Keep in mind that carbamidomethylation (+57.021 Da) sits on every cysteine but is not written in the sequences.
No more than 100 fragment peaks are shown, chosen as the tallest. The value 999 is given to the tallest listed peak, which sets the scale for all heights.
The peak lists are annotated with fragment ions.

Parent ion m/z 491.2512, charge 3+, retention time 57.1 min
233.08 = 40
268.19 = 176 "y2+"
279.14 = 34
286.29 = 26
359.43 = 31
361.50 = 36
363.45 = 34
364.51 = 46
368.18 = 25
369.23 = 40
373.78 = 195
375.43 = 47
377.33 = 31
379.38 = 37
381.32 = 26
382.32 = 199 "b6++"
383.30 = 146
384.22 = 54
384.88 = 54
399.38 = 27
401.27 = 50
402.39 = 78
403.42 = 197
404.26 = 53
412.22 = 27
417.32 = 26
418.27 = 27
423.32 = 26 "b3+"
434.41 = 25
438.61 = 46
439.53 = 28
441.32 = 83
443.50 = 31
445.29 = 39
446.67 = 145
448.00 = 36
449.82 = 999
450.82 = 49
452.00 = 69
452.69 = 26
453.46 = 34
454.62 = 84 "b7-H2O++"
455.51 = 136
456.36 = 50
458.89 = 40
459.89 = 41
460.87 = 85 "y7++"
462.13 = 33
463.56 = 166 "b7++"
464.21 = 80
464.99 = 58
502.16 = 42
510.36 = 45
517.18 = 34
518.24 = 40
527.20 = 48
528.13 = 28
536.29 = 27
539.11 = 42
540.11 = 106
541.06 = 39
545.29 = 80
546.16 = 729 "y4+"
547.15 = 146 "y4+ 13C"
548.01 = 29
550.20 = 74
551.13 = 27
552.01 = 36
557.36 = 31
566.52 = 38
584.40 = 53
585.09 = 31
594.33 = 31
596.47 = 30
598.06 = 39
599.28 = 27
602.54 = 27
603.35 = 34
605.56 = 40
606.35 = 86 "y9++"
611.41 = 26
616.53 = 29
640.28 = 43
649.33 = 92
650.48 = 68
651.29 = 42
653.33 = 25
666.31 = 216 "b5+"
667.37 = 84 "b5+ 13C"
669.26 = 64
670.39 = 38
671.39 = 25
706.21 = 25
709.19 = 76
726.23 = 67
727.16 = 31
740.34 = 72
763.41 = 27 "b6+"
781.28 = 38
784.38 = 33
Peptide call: FLR(+6)ENPYYDSR(+6)
Match confidence: 99%
Chemical formula: C54[13C]12H94N18O20
Calculated mass: 1470.7294 Da
Bonds covered: 7 of 10
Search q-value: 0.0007
Source protein: Clathrin heavy chain 1 (CLTC, Q00610)
Taxon: Homo sapiens
Measured neutral mass: 1470.732 Da
Order not shown by the fragments: F1-L2, Y8-D9, S10-R11

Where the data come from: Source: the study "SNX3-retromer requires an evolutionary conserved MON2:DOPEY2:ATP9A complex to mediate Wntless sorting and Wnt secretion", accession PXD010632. The material is from Homo sapiens. Sample details: strain: RPE-1; material: cell lysate; extract: GFP nanotrap immunoprecipitation; silac channels: GFP (light), GFP-SNX3 (medium), GFP-SNX12 (heavy). Digestion protease: trypsin. MS instrument: LTQ Orbitrap Velos | fragmentation: CID. The fragment scans are low resolution (about ±0.5 m/z).